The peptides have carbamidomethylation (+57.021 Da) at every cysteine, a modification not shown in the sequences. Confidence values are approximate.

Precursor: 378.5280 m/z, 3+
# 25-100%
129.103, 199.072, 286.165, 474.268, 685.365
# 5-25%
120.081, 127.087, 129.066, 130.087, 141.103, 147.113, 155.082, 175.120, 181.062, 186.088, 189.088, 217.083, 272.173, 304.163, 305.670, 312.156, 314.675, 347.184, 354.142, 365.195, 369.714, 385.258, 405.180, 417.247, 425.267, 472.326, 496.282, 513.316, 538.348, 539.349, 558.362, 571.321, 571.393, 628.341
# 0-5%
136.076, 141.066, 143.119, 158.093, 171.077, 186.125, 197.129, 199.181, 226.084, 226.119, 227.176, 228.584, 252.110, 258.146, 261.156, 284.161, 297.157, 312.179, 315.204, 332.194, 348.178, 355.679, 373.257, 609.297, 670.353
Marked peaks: 147.113: y1 +K, 252.110: b2 +HN, 365.195: b3 +L, 304.163: b5^2 +IE, 129.103: y1-H2O, 130.087: y1-NH3, 258.146: y2-NH3, 347.184: b3-H2O
Interpretation: HNLIEDHQK
Certainty: 0.90
Chemical formula: C48H76N16O16
Share of listed intensity explained: 11%
Bonds covered: 4 of 8
Protein: Pericentrin (PCNT, O95613)
Position in protein: 721-729
Organism: Homo sapiens
Measured neutral mass: 1132.562 Da
Order taken from the database: H1-N2, I4-E5, D6-Q8

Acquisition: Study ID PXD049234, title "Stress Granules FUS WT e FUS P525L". The biological source of the sample is Homo sapiens. The study characterises the protein content of stress granules in a neural human cell model carrying wild-type FUS or the ALS-linked FUS P525L mutant. Stress granules induced by arsenite were immunoprecipitated through GFP-tagged G3BP1, with beads-only controls, in triplicate. Conditions of this sample: material: stress granule immunoprecipitate; genotype: FUS P525L; treatment: anti-GFP pull-down (GFP-G3BP1); stress: sodium arsenite 0.5 mM. The proteins were cleaved with trypsin. Precursors were fragmented using HCD; instrument: Orbitrap Exploris 480.